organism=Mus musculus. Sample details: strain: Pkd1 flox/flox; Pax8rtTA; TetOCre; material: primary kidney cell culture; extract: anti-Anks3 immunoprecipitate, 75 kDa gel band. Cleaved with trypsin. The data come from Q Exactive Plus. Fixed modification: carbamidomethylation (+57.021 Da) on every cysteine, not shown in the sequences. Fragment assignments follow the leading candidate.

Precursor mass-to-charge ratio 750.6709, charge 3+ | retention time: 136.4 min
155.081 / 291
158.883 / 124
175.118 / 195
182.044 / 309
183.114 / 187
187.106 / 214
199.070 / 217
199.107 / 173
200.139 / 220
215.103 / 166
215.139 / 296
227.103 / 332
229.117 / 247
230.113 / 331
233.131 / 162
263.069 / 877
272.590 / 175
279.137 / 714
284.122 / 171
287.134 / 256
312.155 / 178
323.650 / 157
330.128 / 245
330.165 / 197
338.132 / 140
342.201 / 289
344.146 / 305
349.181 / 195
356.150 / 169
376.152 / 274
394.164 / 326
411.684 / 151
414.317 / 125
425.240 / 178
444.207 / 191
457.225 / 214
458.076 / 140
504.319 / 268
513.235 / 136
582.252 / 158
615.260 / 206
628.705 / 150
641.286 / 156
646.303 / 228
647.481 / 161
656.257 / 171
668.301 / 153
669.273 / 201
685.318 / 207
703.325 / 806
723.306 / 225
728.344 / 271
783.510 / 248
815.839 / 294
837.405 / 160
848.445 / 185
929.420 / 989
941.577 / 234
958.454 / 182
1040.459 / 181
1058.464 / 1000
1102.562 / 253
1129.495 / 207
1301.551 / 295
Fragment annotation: 279.137 = y_2+; 394.164 = y_3+; 200.139 = b_2+; 444.207 = b_4+; 646.303 = b_6+; 703.325 = b_7+; 929.420 = b_9+; 1058.464 = b_10+; 1129.495 = b_11+; 1301.551 = b_13+; 815.839 = b_16++; 215.139 = y_2-CH4SO+; 330.165 = y_3-CH4SO+; 376.152 = y_3-H2O+; 183.114 = b_2-NH3+; 312.155 = b_3-NH3+; 685.318 = b_7-H2O+; 1040.459 = b_10-H2O+; 284.122 = internal GPE; 330.128 = internal EEA; 342.201 = internal DLL; 344.146 = internal DDL
Hits:
- AKEDTTGPEEAGDVDDLLDM[Oxidation]I, 0.99
Monoisotopic mass: 2248.9893 Da | Protein: X-ray repair cross-complementing protein 5 (Xrcc5, P27641) | Taxon: Mus musculus | Observed mass: 2248.991 Da | Residues whose order the peaks leave open: A1-K2, E3-D4, P8-E9, G12-D13, V14-D16, M20-I21